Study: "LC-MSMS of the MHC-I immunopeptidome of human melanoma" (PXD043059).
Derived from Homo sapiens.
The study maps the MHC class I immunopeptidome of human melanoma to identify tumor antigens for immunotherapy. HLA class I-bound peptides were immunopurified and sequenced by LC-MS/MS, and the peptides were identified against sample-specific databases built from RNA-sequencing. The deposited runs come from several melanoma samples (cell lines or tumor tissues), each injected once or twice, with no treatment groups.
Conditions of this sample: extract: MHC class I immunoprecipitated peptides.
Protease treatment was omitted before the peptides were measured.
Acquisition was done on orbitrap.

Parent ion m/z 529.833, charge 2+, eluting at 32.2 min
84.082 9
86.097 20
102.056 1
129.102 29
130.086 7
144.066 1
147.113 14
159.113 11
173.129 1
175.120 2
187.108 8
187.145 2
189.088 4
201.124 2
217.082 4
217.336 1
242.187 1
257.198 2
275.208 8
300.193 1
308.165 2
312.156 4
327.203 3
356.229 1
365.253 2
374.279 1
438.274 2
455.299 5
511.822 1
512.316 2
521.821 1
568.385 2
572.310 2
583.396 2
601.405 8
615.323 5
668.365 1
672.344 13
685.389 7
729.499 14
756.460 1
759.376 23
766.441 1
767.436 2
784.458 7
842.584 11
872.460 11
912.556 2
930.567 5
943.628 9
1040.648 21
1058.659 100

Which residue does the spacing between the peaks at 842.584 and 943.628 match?
The interval measures 101.044 and matches threonine (T), residue mass 101.048.

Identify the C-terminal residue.
That is lysine (K).

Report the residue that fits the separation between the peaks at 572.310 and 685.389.
A gap of 113.079 fits leucine or isoleucine (L/I), residue mass 113.084.

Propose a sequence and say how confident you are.
DTIKNLVKK (high)

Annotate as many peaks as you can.
immonium K-NH3 84.082
immonium L/I 86.097
y1-H2O 129.102
y1-NH3 130.086
y1 147.113
a2 189.088
b2 217.082
y2-H2O 257.198
y2 275.208
b3-H2O 312.156
int(NLV) 327.203
int(IKN) 356.229
y6++ 365.253
y3 374.279
int(KNLV) 455.299
b5 572.310
y5 601.405
b6-NH3 668.365
b6 685.389
y6 729.499
a7 756.460
b7-H2O 766.441
b7-NH3 767.436
b7 784.458
y7 842.584
b8 912.556
y8 943.628
precursor 1058.659
Looks chimeric with: SVISGPQNTR (2+), giving y1 175.120, b2 187.108, b3 300.193, y5 615.323, y6 672.344, y7 759.376, y8 872.460